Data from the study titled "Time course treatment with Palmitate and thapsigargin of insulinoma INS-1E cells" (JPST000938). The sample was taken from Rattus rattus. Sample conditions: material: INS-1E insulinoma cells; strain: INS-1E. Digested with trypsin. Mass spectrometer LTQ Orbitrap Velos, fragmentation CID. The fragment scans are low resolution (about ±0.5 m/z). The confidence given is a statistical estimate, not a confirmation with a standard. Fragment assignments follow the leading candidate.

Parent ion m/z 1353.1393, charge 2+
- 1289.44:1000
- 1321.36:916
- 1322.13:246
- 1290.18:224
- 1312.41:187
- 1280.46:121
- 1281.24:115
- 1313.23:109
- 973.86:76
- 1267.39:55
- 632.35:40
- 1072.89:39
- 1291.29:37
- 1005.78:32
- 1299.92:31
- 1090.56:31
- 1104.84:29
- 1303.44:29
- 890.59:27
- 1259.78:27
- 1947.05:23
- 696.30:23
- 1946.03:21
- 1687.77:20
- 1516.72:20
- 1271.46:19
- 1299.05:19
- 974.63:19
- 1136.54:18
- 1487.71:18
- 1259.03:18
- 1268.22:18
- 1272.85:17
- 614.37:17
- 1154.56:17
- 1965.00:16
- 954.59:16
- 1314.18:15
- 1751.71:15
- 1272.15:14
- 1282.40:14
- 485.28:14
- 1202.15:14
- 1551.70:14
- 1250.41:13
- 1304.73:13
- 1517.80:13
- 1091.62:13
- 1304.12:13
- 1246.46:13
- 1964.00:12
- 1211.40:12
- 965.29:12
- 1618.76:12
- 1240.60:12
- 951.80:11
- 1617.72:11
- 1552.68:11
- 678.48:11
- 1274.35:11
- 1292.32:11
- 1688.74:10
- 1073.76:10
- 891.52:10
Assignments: 696.30 b3
Hits:
#1 (+304.21)-EM(+15.99)DTARTPLSEAEFEEIM(+15.99)NR [probable]
Elemental formula: C105[13C]7H181N30[15N]O42S2
Backbone bonds with an ion: 1 of 19
From protein: Cleavage and polyadenylation specificity factor subunit 6 (Cpsf6, A6IGS9)
Order not fixed by the main ion series: E1-D3, T4-R20